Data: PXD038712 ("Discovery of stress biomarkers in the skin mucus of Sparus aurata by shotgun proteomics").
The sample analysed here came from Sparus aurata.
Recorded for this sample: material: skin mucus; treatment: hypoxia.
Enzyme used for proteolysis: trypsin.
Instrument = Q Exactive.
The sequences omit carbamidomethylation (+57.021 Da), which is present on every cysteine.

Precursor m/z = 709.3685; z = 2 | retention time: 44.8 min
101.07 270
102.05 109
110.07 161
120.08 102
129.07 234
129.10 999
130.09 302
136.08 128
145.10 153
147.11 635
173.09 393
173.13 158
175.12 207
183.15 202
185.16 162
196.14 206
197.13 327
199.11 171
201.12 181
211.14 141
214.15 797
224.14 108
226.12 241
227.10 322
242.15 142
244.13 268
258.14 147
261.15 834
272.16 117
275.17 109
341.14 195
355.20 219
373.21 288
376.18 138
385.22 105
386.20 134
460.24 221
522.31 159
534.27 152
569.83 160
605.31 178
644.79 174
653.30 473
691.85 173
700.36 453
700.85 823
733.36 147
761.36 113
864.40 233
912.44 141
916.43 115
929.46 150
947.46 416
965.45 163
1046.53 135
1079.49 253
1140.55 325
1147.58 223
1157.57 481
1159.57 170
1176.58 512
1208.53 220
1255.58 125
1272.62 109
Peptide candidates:
#1 QISSLRDELDNK (confidence 0.90)
Molecular formula: C58H100N18O23 | Precursor error: +1.1 ppm | Measured neutral mass: 1416.722 Da | Stretches of unproven order: Q1-I2, S3-E8
Peak assignments: 129.10: y1-H2O | 261.15: y2 | 700.85: parent-NH3 2+ | 214.15: a2 | 147.11: y1 | 1176.58: y10 | 1157.57: b10 | 700.36: parent-H2O 2+ | 1140.55: b10-NH3 | 130.09: y1-NH3 | 101.07: a1 | 244.13: y2-NH3 | 201.12: int(IS) | 173.13: int(IS-CO) | 929.46: b8 | 242.15: b2 | 912.44: b8-NH3 | 376.18: y3 | 102.05: imm. E | 224.14: b2-H2O | 385.22: int(LRD)